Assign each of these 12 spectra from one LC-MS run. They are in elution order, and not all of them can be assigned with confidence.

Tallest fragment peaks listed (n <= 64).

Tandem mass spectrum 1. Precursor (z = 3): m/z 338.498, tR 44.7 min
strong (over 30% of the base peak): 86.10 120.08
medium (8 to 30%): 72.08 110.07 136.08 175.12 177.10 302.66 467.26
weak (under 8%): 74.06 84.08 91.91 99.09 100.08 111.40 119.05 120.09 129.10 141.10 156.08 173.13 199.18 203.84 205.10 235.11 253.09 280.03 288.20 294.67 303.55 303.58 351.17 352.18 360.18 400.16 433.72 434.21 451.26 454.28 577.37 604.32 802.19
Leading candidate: FFDH[Oxidation]YIR (0.70)
Assigned peaks:
y1: 175.12
y2: 288.20
y3: 451.26
y4: 604.32
y4++: 302.66
y5++: 360.18
y6++: 433.72
y5-H2O++: 351.17
L/I immonium: 86.10
H immonium: 110.07
F immonium: 120.08
Y immonium: 136.08

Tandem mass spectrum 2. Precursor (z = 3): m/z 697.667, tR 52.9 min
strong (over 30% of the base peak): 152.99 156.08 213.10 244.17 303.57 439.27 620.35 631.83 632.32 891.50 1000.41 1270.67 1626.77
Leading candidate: KYISQISAAEDDDESLLGH (0.90)
Assigned peaks:
y1: 156.08
y2: 213.10
y4: 439.27
y9: 1000.41
b5: 620.35
b8: 891.50

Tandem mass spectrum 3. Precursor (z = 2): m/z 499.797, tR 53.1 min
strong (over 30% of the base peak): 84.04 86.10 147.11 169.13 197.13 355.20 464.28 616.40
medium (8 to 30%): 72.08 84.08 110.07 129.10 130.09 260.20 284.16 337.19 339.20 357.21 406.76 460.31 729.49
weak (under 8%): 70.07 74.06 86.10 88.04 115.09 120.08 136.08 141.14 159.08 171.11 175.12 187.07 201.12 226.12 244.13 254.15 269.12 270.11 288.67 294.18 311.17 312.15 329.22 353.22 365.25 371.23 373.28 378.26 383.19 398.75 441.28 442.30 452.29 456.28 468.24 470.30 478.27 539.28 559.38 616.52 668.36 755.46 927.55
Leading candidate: ADT[Dehydrated]IGVSLIK (0.90)
Taxon: Bos taurus
Assigned peaks:
y1: 147.11
y2: 260.20
y3: 373.28
y4: 460.31
y5: 559.38
y6: 616.40
y7: 729.49
y7++: 365.25
y8++: 406.76
y9: 927.55
y9++: 464.28
b2: 187.07
b3: 270.11
b4: 383.19
b6: 539.28
y1-H2O: 129.10
y1-NH3: 130.09
y4-H2O: 442.30
a2: 159.08
a4: 355.20
internal T[Dehydrated]I-CO: 169.13
internal IG: 171.11
internal T[Dehydrated]I: 197.13
internal SL: 201.12
internal GVS-H2O: 226.12
internal GVS: 244.13
internal T[Dehydrated]IG: 254.15
internal T[Dehydrated]IGV: 353.22
internal IGVS: 357.21
V immonium: 72.08
K-NH3 immonium: 84.08
L/I immonium: 86.10
D immonium: 88.04

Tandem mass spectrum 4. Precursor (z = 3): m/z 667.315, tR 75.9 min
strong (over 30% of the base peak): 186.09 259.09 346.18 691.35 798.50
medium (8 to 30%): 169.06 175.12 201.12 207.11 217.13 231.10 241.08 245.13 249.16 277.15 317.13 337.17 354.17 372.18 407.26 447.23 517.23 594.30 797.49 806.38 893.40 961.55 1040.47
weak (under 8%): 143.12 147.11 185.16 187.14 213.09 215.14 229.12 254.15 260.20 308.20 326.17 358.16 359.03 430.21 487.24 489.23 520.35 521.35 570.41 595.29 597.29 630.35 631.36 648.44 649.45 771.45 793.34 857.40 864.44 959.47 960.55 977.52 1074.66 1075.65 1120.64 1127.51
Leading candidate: GQMLGLGNTSFSDPFTGGGR selected as M+1 (0.95)
Taxon: Bos taurus
Assigned peaks:
y1: 175.12
y4: 346.18
y5: 447.23
y6: 594.30
y7: 691.35
y8: 806.38
y9: 893.40
y10: 1040.47
y11: 1127.51
b2: 186.09
b3: 317.13
b4: 430.21
b5: 487.24
b10: 959.47
y7-H2O++: 337.17
b2-NH3: 169.06
internal DP: 213.09
internal ML-CO: 217.13
internal ML: 245.13

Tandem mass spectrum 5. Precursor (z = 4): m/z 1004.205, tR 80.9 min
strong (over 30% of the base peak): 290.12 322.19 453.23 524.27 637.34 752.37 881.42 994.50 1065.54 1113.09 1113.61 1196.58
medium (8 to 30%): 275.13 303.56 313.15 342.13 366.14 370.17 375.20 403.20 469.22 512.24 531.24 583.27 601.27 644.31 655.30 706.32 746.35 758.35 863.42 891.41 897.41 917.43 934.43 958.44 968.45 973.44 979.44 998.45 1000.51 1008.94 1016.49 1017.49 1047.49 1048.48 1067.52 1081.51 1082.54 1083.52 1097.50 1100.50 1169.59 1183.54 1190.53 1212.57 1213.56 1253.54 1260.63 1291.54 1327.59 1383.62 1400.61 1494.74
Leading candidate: M[Oxidation]AAISESNINLC[Propionamide]GSHC[Propionamide]GVSIGEDGPSQMALEDLAMFR selected as M+2 (0.75); M[Oxidation]AAISESN[Deamidated]INLC[Propionamide]GSHC[Propionamide]GVSIGEDGPSQMALEDLAMFR selected as M+1 (0.05)
Either deamidation, or the instrument picked a heavier isotope.
Taxon: Bos taurus
Assigned peaks under the best match:
y2: 322.19
y3: 453.23
y4: 524.27
y5: 637.34
y6: 752.37
y7: 881.42
y8: 994.50
y9: 1065.54
y10: 1196.58
y20++: 1083.52
b3: 290.12
b4: 403.20
b18++: 973.44
y7-H2O: 863.42
y13-NH3++: 746.35
y22-NH3++: 1190.53
b6-H2O: 601.27
a4: 375.20
internal PSQ: 313.15
internal GPSQ: 370.17

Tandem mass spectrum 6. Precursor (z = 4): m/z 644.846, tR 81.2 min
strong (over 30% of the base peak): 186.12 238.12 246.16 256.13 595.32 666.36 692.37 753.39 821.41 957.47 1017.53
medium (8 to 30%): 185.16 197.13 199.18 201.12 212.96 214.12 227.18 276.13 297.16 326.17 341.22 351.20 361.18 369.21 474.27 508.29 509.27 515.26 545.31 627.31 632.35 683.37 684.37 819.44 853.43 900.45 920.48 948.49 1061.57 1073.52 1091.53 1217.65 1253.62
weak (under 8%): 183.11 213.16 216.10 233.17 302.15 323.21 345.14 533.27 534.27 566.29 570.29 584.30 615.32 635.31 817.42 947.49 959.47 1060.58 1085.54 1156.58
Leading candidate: VTASGPGLSTYGVPASLPVEFAIDAR selected as M+1 (0.90)
Taxon: Bos taurus
Assigned peaks:
y2: 246.16
y3: 361.18
y4: 474.27
y5: 545.31
y6: 692.37
y7: 821.41
y8: 920.48
y9: 1017.53
y9++: 509.27
y11: 1217.65
b2: 201.12
b7: 570.29
b8: 683.37
b12: 1091.53
y13-H2O++: 684.37
b2-H2O: 183.11
b10-H2O: 853.43
b12-H2O: 1073.52
internal ASG: 216.10
internal PAS-H2O: 238.12
internal PAS: 256.13
internal PVE: 326.17
internal PASL: 369.21

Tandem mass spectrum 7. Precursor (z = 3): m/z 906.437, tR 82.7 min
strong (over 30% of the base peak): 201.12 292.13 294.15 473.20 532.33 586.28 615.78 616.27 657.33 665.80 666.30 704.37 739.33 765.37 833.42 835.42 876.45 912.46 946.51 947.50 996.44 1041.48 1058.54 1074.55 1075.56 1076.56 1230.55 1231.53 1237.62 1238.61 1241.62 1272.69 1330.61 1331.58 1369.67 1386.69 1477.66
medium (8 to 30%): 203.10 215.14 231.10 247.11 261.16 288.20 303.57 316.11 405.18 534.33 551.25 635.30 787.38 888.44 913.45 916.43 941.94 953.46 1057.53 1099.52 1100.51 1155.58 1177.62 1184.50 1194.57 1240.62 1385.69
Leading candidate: TENQITSLETMVQSIEFTQIEM[Oxidation]K selected as M+1 (0.85)
Taxon: Bos taurus
Assigned peaks:
y2: 294.15
y6: 765.37
y7: 912.46
y8: 1041.48
y10: 1241.62
y11: 1369.67
b2: 231.10
b4: 473.20
b5: 586.28
y3-H2O: 405.18
y18-NH3++: 1057.53
b10-H2O: 1099.52
b10-NH3: 1100.51
b11-H2O: 1230.55
b11-NH3: 1231.53
b12-NH3: 1330.61
a2: 203.10

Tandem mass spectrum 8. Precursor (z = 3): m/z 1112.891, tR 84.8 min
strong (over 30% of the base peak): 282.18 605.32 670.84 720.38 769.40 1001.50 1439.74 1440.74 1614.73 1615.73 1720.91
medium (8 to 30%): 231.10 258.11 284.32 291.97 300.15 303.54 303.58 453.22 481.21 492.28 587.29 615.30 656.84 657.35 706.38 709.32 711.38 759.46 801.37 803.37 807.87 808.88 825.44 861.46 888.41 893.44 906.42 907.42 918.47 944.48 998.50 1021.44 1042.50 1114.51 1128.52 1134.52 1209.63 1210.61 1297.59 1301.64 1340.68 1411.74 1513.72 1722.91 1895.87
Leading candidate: VLIYNRPHTDMVPLAPGYYLDWDEELSK selected as M+2 (0.90)
Taxon: Bos taurus
Assigned peaks:
y5: 605.32
y7: 906.42
y8: 1021.44
y9: 1134.52
y10: 1297.59
y13: 1614.73
y13++: 807.87
y16: 1895.87
b6: 759.46
b10: 1209.63
b11: 1340.68
b11++: 670.84
b12: 1439.74
b12++: 720.38
b14++: 825.44
b15: 1720.91
y7-H2O: 888.41
b12-H2O++: 711.38
a12: 1411.74
internal PLA: 282.18
b12 iso1: 1440.74
y13 iso1: 1615.73

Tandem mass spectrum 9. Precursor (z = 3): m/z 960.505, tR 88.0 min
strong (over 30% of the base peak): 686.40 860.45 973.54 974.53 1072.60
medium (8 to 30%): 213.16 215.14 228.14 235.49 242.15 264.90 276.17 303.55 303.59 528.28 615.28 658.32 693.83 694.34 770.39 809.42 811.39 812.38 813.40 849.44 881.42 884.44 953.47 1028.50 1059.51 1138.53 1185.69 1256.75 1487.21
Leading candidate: LSDLQNAAAGSFASAFAALVLC[Propionamide]PTELVK selected as M+1 (0.90)
Taxon: Bos taurus
Assigned peaks:
y6: 686.40
y7: 860.45
y8: 973.54
y9: 1072.60
y10: 1185.69
b8: 813.40
b9: 884.44
b11: 1028.50
y9-NH3++: 528.28
internal LV: 213.16
internal LQ: 242.15

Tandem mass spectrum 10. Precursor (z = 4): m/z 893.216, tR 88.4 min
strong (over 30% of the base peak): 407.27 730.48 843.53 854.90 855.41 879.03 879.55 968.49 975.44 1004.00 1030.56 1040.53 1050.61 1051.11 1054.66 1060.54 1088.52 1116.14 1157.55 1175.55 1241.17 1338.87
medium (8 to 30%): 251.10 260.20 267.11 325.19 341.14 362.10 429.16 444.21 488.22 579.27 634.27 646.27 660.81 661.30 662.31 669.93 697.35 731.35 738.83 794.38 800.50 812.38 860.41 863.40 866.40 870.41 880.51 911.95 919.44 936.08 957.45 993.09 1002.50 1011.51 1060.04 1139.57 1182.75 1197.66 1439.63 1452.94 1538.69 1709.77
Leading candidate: DPGADKIDYISYMDDLASFIGVKPNIPLLFIK selected as M+1 (0.99)
Taxon: Bos taurus
Assigned peaks:
y2: 260.20
y3: 407.27
y6: 730.48
y9: 1054.66
y10: 1182.75
y12: 1338.87
y12++: 669.93
y15++: 843.53
y16++: 879.03
y18++: 993.09
y19++: 1050.61
y20++: 1116.14
y21++: 1197.66
y22++: 1241.17
b4: 341.14
b7: 697.35
b8: 812.38
b9: 975.44
b9++: 488.22
b10: 1088.52
b11: 1175.55
b8-H2O: 794.38
b11-H2O: 1157.55
b11-H2O++: 579.27
b12-H2O++: 660.81
b12-NH3++: 661.30
internal SY: 251.10
internal MDD: 362.10
y19++ iso1: 1051.11

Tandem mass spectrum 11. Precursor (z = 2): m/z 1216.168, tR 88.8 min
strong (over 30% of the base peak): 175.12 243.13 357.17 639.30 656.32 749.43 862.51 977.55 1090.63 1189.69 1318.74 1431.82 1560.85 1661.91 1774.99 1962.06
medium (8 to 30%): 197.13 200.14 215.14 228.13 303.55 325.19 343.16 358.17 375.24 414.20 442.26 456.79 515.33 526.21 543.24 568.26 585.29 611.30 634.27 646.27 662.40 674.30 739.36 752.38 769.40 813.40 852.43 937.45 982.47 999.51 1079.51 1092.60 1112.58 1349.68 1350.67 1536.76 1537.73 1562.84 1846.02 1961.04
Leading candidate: IENLDALTELEVLDISFNLLR selected as M+1 (0.99)
Taxon: Bos taurus
Assigned peaks:
y1: 175.12
y4: 515.33
y5: 662.40
y6: 749.43
y7: 862.51
y8: 977.55
y9: 1090.63
y10: 1189.69
y11: 1318.74
y12: 1431.82
y13: 1560.85
y14: 1661.91
y15: 1774.99
y16: 1846.02
y17: 1961.04
b2: 243.13
b3: 357.17
b5: 585.29
b6: 656.32
b7: 769.40
b9: 999.51
b10: 1112.58
b5-NH3: 568.26
b6-NH3: 639.30
b7-NH3: 752.38
b9-NH3: 982.47
a2: 215.14
internal NL-CO: 200.14
internal NL: 228.13
internal NLD: 343.16
internal NLDA: 414.20

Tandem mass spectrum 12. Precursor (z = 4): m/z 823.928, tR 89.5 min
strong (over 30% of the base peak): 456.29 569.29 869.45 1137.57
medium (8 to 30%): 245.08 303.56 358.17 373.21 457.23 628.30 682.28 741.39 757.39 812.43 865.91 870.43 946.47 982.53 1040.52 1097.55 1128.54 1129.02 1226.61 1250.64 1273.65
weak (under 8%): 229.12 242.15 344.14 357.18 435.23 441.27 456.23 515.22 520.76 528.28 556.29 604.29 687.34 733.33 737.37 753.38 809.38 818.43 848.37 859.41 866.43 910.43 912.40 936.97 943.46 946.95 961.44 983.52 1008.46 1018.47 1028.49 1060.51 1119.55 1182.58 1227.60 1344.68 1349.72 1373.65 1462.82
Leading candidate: DRQDLIAGIDEFLDEVIVLPPGEWDPAIR selected as M+1 (0.99)
Taxon: Bos taurus
Assigned peaks:
y4: 456.29
y6: 757.39
y8: 943.46
y9: 1040.52
y9++: 520.76
y10: 1137.57
y10++: 569.29
y11: 1250.64
y12: 1349.72
y13: 1462.82
b4: 515.22
b5: 628.30
b6: 741.39
b7: 812.43
b8: 869.45
b8++: 435.23
b9: 982.53
b10: 1097.55
b11: 1226.61
b12: 1373.65
b12++: 687.34
b15++: 865.91
y10-H2O: 1119.55
internal DL: 229.12
internal IAG: 242.15
internal DE: 245.08
internal DEV: 344.14
internal QDL: 357.18
internal EVIV: 441.27
internal LDEV: 457.23
internal PPGEWD: 682.28

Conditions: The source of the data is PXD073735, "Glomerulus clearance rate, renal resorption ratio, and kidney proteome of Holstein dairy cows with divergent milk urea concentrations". Species: Bos taurus. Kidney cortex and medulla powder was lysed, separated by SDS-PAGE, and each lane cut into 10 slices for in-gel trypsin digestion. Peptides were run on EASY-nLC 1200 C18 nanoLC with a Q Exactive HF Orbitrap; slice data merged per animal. Experimental condition: strain: German Holstein; material: kidney cortex and medulla; medium: total mixed ration, 15% crude protein. Digest: trypsin. Acquisition instrument: Q Exactive HF.